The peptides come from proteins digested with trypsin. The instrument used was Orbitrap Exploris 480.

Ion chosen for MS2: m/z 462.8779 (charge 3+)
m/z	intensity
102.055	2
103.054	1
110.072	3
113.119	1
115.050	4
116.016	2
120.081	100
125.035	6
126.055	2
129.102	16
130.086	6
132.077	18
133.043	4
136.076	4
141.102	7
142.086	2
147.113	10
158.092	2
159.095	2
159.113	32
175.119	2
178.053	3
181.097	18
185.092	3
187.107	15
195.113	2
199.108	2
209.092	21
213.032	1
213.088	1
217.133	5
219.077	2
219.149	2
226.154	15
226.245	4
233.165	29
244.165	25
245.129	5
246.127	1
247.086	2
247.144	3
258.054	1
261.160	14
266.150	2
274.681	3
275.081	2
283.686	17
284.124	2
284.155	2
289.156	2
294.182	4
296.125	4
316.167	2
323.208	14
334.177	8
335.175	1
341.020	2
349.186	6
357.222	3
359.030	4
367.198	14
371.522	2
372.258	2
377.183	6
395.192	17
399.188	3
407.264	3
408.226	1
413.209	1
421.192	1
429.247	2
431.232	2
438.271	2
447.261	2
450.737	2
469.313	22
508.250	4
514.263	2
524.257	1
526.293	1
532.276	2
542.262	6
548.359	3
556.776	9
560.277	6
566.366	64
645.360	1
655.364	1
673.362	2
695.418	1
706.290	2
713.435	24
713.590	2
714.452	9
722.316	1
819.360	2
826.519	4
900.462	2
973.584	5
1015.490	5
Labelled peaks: y1 at 147.113; y2 at 294.182; y3 at 407.264; y4^2+ at 284.155; y6 at 900.462; y6^2+ at 450.737; y7 at 1015.490; y7^2+ at 508.250; y8^2+ at 556.776; y8^3+ at 371.522; b2 at 275.081; y1-18 at 129.102; y1-17 at 130.086; b2-17 at 258.054; a2 at 247.086; internal PDK(cm) at 399.188; internal FC(cam)L at 421.192; internal PDK(cm)FC(cam) at 706.290; F immonium at 120.081; C(cam) immonium at 133.043
Leading candidate: NC(cam)PDK(cm)FC(cam)LFK - likely
Neutral mass: 1385.612 Da